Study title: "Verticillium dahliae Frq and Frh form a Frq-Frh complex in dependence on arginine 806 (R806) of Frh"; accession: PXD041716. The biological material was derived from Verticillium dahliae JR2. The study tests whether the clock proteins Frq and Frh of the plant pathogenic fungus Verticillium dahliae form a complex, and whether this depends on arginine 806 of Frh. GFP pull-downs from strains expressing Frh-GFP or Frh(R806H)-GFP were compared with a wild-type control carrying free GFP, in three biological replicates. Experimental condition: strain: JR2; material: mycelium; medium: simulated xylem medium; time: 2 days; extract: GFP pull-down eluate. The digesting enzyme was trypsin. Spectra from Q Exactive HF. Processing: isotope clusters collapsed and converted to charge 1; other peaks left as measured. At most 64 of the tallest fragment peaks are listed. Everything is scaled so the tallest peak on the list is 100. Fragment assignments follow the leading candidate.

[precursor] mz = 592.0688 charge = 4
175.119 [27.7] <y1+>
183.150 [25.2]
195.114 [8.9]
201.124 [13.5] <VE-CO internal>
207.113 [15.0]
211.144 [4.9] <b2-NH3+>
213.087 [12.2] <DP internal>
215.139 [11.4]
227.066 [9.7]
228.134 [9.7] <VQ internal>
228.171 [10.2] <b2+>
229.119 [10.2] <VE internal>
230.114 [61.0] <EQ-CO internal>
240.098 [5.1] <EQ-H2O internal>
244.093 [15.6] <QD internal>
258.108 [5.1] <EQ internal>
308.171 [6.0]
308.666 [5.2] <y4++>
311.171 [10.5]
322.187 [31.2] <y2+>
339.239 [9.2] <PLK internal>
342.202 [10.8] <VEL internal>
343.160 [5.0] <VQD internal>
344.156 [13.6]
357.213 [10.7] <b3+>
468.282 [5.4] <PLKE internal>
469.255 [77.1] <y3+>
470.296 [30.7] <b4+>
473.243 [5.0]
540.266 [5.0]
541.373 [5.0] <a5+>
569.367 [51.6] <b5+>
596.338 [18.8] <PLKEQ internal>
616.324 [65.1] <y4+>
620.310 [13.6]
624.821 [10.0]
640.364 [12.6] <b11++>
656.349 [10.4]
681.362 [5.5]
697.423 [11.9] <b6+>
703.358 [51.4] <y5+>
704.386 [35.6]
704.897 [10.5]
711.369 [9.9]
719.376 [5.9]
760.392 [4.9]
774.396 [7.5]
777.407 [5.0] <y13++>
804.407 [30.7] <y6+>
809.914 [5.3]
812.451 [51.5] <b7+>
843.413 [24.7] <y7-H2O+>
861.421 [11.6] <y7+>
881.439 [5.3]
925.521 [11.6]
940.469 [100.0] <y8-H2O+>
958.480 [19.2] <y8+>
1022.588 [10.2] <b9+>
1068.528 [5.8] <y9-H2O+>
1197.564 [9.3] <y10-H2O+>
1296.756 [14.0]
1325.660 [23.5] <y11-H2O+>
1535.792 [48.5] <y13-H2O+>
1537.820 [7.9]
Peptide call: KVELVQDPLKEQPGTSFFFR
Est. probability: 0.99
PTMs: none
Molecular formula: C110H169N27O31
Bond coverage: 16 of 19
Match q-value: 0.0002
Neutral mass: 2364.246 Da
Stretches of unproven order: K1-V2, P8-L9, K10-E11